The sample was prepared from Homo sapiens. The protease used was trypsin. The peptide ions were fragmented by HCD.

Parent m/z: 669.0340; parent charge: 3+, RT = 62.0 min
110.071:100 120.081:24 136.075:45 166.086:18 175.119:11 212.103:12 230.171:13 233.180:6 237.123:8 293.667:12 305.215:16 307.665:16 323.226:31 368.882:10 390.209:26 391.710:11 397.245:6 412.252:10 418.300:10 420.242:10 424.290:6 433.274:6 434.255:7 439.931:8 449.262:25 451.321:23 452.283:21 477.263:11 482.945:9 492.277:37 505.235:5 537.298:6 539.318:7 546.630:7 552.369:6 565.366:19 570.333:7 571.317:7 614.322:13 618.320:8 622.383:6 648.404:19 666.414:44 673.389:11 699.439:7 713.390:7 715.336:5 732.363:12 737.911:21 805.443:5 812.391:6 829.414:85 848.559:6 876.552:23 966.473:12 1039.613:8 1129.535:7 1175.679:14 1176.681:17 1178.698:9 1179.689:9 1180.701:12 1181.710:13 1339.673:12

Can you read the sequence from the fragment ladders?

The precursor m/z of 669.0340 at charge 3+ translates to a neutral mass of 2004.080 Da.

y series read C-terminus first; origin at water plus a proton (19.018):
y1 175.119: +156.101 = R
y? 390.209: +215.090 = a gap consistent with N + T, or Q + S
y? 505.235: +115.026 = D
y? 618.320: +113.085 = L/I
y? 732.363: +114.043 = N
y? 829.414: +97.051 = P
y? 966.473: +137.059 = H
y? 1129.535: +163.062 = Y
y? 1339.673: +210.138 = a gap consistent with L/I + P
From the last y ion to the intact peptide (MH+): 665.41 = a gap, left open

b series, reading in from the N-terminus, initial value a proton (1.007):
b1 452.283: +451.276 = F with the terminal +304.21
b2 565.366: +113.083 = L/I
b3 666.414: +101.048 = T
b5 876.552: +210.138 = a gap consistent with L/I + P
b6 1039.613: +163.061 = Y
b7 1176.681: +137.068 = H

The steps fix (tmtpro)-FLT(210.138 Da)YHPNLD(215.090 Da)R, where a mass stands for residues that they leave open. L = Leu or Ile.

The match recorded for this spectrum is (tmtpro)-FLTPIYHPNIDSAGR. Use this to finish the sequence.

210.138 = PI (calculated 210.137)
215.090 = SAG (calculated 215.091)
Its calculated mass is 2004.075 Da, and the precursor gives 2004.080.

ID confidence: 0.99
What each peak is: y_1 175.119 | y_4 390.209 | y_5 505.235 | y_6 618.320 | y_7 732.363 | y_8 829.414 | y_9 966.473 | y_10 1129.535 | y_12 1339.673 | b_1 452.283 | b_2 565.366 | b_3 666.414 | b_5 876.552 | b_6 1039.613 | b_7 1176.681 | y_7-NH3 715.336 | y_8-NH3 812.391 | b_3-H2O 648.404 | a_1 424.290 | a_5 848.559 | PN internal 212.103 | immonium H 110.071 | immonium F 120.081 | immonium Y 136.075 | tag ion 305.215